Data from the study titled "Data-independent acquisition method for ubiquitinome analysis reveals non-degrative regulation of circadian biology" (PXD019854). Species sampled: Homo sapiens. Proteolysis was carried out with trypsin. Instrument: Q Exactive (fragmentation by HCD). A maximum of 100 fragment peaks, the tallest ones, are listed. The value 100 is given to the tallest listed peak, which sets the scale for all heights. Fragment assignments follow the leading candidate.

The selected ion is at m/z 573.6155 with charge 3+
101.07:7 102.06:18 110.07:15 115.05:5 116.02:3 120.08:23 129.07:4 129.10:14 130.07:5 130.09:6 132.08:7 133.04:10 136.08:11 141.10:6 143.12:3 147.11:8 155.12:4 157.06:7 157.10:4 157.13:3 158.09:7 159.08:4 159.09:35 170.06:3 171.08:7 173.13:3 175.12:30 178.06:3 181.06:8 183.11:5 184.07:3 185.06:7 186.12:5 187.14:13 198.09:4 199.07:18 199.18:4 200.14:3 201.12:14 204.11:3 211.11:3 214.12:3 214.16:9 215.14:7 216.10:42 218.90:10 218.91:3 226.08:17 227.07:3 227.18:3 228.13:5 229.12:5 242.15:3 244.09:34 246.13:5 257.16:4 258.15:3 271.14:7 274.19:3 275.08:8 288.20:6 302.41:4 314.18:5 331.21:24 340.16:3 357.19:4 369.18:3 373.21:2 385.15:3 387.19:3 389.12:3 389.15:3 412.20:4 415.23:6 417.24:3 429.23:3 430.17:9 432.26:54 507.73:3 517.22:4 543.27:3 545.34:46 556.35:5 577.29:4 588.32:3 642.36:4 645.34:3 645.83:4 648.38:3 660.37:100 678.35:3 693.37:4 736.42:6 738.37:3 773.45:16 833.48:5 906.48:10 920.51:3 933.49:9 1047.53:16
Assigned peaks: {"102.06": "imm. E", "129.10": "GV-CO internal", "133.04": "imm. C(cam)", "157.10": "GV internal", "158.09": "y1-NH3", "159.08": "TG internal", "159.09": "imm. W", "175.12": "y1", "187.14": "IT-CO internal", "201.12": "ID-CO internal", "215.14": "IT internal", "216.10": "a2", "226.08": "b2-H2O", "227.07": "b2-NH3", "229.12": "ID internal", "244.09": "b2", "257.16": "y2-NH3", "258.15": "TGV internal", "274.19": "y2", "275.08": "NC(cam) internal", "314.18": "y3-NH3", "331.21": "y3", "357.19": "K(gg)N internal", "387.19": "DITG internal", "389.15": "C(cam)ID internal", "415.23": "y4-NH3", "429.23": "WK(gg) internal", "430.17": "b3", "432.26": "y4", "517.22": "K(gg)NC(cam) internal", "543.27": "WK(gg)N internal", "545.34": "y5", "642.36": "y6-H2O", "645.34": "y10 2+", "645.83": "y10 2+ isotope", "660.37": "y6", "738.37": "y11 2+", "773.45": "y7", "933.49": "y8", "1047.53": "y9"}
Likeliest peptide: NEWK(gg)NC(cam)IDITGVR
Certainty: almost certain
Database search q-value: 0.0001
Protein match: Vesicular integral-membrane protein VIP36 (LMAN2, Q12907)
Protein's organism: Homo sapiens
Precursor neutral mass: 1717.825 Da